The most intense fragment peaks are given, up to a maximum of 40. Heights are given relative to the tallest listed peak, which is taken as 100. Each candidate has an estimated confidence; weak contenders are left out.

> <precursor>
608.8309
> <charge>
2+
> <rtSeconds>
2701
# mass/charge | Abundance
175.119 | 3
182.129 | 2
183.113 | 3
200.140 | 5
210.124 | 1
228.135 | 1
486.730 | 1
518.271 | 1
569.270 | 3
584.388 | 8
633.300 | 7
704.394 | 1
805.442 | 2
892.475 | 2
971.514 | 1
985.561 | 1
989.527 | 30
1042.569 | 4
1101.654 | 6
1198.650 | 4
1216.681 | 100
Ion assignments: 175.119 is y1, 704.394 is y6, 805.442 is y7, 892.475 is y8, 989.527 is y9, 228.135 is b2, 971.514 is y9-18, 210.124 is b2-18, 200.140 is a2
Possible sequences:
#1 QVPSTTSVIER	0.99
PTMs: none
Explained intensity: 25%
Cleavages seen: 5 of 10
Taxon: Homo sapiens
Observed mass: 1215.647 Da
Further peaks fit a co-eluting peptide: DVFRDPALKR, charge 2, m/z 608.84; its peaks: 518.271 is b4, 584.388 is y5, 633.300 is b5, 1042.569 is b9, 1101.654 is y9

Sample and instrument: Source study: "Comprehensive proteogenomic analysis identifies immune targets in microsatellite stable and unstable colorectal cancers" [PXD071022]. Sample organism: Homo sapiens. Recorded for this sample: material: primary tumor tissue (colon); clinical group: colorectal adenocarcinoma; extract: HLA class I peptides (W6/32 immunoprecipitation). The peptides were not produced by a protease digestion step. The spectra were recorded on Orbitrap Ascend.